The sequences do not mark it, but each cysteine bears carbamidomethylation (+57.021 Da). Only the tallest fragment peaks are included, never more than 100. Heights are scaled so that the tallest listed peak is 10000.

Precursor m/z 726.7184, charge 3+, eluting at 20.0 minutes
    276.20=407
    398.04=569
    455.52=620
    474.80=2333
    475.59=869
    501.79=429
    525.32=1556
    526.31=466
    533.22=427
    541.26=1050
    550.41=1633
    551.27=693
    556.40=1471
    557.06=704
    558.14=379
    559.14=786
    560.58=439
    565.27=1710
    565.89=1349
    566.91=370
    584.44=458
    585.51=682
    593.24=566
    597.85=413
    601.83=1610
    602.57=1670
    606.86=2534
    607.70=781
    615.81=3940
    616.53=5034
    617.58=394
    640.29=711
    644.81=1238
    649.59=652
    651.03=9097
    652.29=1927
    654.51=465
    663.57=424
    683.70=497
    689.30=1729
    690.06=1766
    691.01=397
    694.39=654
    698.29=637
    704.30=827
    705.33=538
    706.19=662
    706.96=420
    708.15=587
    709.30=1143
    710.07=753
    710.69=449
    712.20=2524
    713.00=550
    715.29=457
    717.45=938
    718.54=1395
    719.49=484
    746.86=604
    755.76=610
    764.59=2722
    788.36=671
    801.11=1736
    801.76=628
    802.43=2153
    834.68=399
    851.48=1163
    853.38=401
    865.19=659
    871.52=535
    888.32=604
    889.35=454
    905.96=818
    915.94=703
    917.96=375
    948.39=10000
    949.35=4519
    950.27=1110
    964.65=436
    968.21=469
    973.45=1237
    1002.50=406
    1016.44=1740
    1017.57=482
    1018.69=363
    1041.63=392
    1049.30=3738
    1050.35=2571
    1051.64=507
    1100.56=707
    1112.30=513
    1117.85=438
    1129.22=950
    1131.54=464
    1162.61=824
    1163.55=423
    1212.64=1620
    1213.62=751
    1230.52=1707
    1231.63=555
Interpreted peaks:
y4 398.04
y7 +PVG 651.03
y9 +EA 851.48
y10 +P 948.39
y10++ 474.80
y11 +T 1049.30
y11++ 525.32
y12 +I 1162.61
y14++ +SK 689.30
y15++ +D 746.86
b7 801.11
b8 +S 888.32
b10 +KI 1129.22
b10++ 565.27
b11 +T 1230.52
b11++ 615.81
b14++ +PEA 764.59
y8-H2O 704.30
b10-H2O++ 556.40
b11-H2O++ 606.86
b9 or b20++ 1016.44
y10 iso1 949.35
y11 iso1 1050.35
y12 iso1 1163.55
b11 iso1 1231.63
Peptide: IDSVRDDSKITPEAPVGPGPK
Probability: 99%
Molecular formula: C94H156N26O33
Theoretical neutral mass: 2177.1328 Da
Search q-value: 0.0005
Measured neutral mass: 2177.133 Da

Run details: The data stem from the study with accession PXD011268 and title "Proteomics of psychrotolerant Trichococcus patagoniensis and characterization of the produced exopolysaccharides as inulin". The biological material was derived from Trichococcus patagoniensis. Conditions of this sample: strain: DSM 18806T; material: cells; treatment: growth at 30 °C; extract: French press lysate, in-gel tryptic digest; fraction: gel slice b. Digest: trypsin. Instrument: LTQ Orbitrap, CID. Fragment tolerance: 0.5 m/z.